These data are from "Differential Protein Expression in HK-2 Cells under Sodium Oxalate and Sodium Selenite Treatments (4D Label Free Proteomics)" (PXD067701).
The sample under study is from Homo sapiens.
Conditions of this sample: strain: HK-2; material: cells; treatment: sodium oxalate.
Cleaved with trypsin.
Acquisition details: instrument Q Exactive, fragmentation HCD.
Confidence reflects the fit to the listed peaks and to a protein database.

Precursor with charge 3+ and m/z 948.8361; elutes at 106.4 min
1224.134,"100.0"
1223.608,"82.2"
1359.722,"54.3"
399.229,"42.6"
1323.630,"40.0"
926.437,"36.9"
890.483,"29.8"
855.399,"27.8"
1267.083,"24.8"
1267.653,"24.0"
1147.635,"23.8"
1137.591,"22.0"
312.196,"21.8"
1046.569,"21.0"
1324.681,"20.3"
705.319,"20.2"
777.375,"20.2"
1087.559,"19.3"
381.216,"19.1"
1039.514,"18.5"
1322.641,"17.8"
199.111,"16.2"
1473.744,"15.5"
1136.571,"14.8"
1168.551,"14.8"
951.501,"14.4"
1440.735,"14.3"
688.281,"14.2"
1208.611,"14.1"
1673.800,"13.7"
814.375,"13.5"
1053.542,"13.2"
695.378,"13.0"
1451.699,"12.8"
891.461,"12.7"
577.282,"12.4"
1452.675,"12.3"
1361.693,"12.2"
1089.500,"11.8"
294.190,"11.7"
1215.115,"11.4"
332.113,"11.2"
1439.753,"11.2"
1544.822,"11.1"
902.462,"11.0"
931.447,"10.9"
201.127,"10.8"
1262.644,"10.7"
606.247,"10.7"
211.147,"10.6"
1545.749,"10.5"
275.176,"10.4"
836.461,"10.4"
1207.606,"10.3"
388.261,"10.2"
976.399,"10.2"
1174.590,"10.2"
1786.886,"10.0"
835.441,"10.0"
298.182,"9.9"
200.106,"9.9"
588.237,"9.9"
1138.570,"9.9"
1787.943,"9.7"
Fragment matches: 577.282 -> y4+ | 777.375 -> y6+ +TV | 890.483 -> y7+ +L | 1046.569 -> y9+ +GV | 1147.635 -> y10+ +T | 1262.644 -> y11+ +D | 1359.722 -> y12+ +P | 1473.744 -> y13+ +N | 1673.800 -> y15+ +EA | 1786.886 -> y16+ +L | 1223.608 -> y22++ | 199.111 -> b2+ +TP | 312.196 -> b3+ +L | 399.229 -> b4+ +S | 1215.115 -> y22-NH3++ | 381.216 -> b4-H2O+ | 891.461 -> b17-NH3++
ID: TPLSPPTNLHLEANPDTGVLTVSWER (90%)
Modified residues: none | Molecular formula: C126H198N34O41 | Theoretical neutral mass: 2843.4454 Da | Explained intensity: 35% | Bonds covered: 13 of 25 | Organism: Homo sapiens | Observed mass: 2843.486 Da | Termini: one end was not made by the enzyme | Stretches of unproven order: T1-P2, P5-H10, E12-A13, G18-V19, T21-V22, S23-R26